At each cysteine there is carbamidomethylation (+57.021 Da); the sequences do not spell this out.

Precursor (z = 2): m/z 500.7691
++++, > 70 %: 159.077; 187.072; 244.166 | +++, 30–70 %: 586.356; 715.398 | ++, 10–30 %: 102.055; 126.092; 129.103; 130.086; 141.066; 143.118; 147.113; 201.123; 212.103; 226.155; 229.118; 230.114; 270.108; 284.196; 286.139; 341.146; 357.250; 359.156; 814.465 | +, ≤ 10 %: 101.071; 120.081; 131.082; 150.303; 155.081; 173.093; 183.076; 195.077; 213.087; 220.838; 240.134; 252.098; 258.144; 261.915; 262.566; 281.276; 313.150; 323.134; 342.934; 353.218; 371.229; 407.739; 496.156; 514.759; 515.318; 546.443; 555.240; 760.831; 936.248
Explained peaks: 147.113 -> y1 +K, 244.166 -> y2 +P, 357.250 -> y3 +L, 515.318 -> y5 +SA, 586.356 -> y6 +A, 715.398 -> y7 +E, 814.465 -> y8 +V, 407.739 -> y8++, 187.072 -> b2 +DA, 286.139 -> b3 +V, 129.103 -> y1-H2O, 130.086 -> y1-NH3, 226.155 -> y2-H2O, 555.240 -> b6-H2O, 159.077 -> a2, 258.144 -> a3, 201.123 -> internal VE-CO, 212.103 -> internal ASA-H2O, 229.118 -> internal VE, 230.114 -> internal ASA, 359.156 -> internal EASA, 102.055 -> immonium E
Ranking:
- DAVEASALPK [very high, 99%]
Elemental formula: C43H73N11O16; Monoisotopic mass: 999.5237 Da; Backbone bonds with an ion: 7 of 9; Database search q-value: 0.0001; Protein match: Fatty acid synthase (Bm2014, A0A4E9F532); Protein positions: 514-523

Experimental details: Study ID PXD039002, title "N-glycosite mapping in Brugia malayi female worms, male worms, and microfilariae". Sample: Brugia malayi. The study maps N-linked glycosylation sites across the proteome of the filarial parasite Brugia malayi at three host stages: adult female worms, adult male worms and microfilariae. Tryptic peptides were deglycosylated with PNGase F in 18O water, either without enrichment (total) or after Fbs1-GYR enrichment of N-glycopeptides. Each stage sample was a pooled lysate analysed in technical triplicate. Digested with trypsin. What were the spectra measured on? Q Exactive.